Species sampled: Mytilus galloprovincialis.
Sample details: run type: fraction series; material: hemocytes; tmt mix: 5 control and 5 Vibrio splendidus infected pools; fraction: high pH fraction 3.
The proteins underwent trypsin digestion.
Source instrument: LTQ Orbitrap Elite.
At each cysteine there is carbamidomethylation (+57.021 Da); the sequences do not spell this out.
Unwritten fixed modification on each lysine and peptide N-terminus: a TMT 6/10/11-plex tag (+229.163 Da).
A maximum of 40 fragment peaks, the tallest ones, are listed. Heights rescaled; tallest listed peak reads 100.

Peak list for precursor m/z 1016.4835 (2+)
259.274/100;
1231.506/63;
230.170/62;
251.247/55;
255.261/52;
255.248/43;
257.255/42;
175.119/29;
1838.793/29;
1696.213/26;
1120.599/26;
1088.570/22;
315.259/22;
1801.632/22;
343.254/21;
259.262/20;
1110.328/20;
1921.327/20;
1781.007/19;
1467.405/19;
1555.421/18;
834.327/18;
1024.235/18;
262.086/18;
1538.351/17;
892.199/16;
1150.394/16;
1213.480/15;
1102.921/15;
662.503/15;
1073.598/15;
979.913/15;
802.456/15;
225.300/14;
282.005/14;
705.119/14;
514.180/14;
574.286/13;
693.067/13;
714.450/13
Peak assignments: y1 +R at 175.119; y10 at 1231.506; b1 +L at 343.254; b8 at 1088.570; y10-H2O at 1213.480; a1 at 315.259; tag ion at 230.170
Proposed sequence: LTLEDGTEMTCEFTR (prob. 0.90)
Modifications: only the fixed ones
Molecular formula: C82[13C]4H139N20[15N]O31S2
Calculated mass: 2030.9492 Da
Explained intensity: 23%
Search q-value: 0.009
Protein match: Uncharacterized protein (MGAL_10B067292, A0A8B6BK61)
Position in protein: 125-139
Precursor neutral mass: 2030.952 Da